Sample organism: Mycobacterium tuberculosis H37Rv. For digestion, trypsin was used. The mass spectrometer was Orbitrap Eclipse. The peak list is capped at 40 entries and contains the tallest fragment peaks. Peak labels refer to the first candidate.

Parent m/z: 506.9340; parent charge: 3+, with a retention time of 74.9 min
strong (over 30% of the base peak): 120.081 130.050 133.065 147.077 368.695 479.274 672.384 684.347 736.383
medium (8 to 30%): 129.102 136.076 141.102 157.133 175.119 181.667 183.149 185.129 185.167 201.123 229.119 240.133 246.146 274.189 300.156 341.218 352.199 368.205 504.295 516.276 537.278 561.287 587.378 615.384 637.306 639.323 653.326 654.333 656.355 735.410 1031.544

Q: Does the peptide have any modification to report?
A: Yes. On the peptide: oxidation on M10.

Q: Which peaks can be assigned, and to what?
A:
mz,ion
175.119,y1 +R
274.189,y2 +V
639.323,y5 +AM[Oxidation]F
736.383,y6 +P
368.695,y6^2+
201.123,b2 +VT
537.278,b5 +HAQ
684.347,b6 +F
504.295,y4-CH4SO
672.384,y6-CH4SO
656.355,a6
120.081,imm. F

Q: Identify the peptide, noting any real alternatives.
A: VTHAQFVPAM[Oxidation]FVR
Chance of being right: 99%

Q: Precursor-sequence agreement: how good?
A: Using the theoretical m/z of 506.9344, one obtains an error of -0.7 ppm.